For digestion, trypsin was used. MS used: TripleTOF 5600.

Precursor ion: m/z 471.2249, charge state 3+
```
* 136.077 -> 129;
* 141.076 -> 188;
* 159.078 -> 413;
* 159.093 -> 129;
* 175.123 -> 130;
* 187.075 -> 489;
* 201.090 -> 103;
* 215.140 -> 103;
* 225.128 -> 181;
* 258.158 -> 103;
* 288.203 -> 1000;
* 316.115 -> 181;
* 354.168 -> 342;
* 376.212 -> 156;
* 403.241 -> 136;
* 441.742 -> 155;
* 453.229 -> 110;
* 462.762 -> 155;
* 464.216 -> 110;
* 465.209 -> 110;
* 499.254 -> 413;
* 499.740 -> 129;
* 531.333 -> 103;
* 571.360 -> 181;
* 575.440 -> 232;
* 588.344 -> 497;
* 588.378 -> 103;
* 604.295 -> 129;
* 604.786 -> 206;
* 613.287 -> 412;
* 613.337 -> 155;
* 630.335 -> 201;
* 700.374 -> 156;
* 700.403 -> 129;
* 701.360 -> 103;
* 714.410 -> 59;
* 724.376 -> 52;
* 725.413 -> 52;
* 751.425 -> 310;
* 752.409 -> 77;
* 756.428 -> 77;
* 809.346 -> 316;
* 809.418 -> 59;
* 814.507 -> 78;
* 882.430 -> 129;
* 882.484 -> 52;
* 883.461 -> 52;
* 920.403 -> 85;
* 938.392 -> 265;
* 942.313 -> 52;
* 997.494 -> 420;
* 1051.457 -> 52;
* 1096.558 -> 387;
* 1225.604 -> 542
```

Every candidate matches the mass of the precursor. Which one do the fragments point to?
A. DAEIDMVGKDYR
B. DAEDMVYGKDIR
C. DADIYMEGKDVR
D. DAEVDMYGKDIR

D, i.e. DAEVDMYGKDIR. Ion matches (b and y): 6 for A, 12 for B, 6 for C and 16 for D.

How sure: 99%
Annotation: 288.20 y2; 1225.60 y10; 588.34 y5; 187.08 b2; 997.49 y8; 159.08 a2; 499.25 y8++; 613.29 y10++; 1096.56 y9; 751.43 y6; 604.79 y10-NH3++; 316.12 b3; 376.21 y6++; 441.74 y7++; 403.24 y3; 175.12 y1; 136.08 immonium Y; 604.30 y10-H2O++; 882.43 y7; 464.22 internal-YGKD; 465.21 precursor-H2O+++; 201.09 internal-AE; 531.33 y4